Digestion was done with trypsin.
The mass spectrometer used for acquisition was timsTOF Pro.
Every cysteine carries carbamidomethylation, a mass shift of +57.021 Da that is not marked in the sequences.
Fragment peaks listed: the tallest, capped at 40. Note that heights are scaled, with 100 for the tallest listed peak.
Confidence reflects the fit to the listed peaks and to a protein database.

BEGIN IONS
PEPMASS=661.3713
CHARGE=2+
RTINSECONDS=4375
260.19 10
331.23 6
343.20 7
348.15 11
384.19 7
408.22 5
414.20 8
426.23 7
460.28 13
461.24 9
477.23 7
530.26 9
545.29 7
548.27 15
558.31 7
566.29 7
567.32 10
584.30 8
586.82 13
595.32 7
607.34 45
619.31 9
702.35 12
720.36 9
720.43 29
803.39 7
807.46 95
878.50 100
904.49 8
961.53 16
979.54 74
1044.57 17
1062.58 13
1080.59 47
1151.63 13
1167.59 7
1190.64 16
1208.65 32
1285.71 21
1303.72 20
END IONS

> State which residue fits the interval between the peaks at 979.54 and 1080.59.
Here the gap is 101.05, a match for threonine (T) with its residue mass of 101.05.

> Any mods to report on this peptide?
None to report.

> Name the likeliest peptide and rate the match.
1. LGATTASIFEALK	99%

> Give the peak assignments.
260.19 -> y2, 331.23 -> y3, 343.20 -> b4, 348.15 -> int. FEA, 426.23 -> b5-H2O, 460.28 -> y4, 461.24 -> int. IFEA, 477.23 -> int. SIFE, 567.32 -> y11-H2O++, 584.30 -> b7-H2O, 607.34 -> y5, 720.43 -> y6, 807.46 -> y7, 878.50 -> y8, 961.53 -> y9-H2O, 979.54 -> y9, 1062.58 -> y10-H2O, 1080.59 -> y10, 1151.63 -> y11, 1190.64 -> y12-H2O, 1208.65 -> y12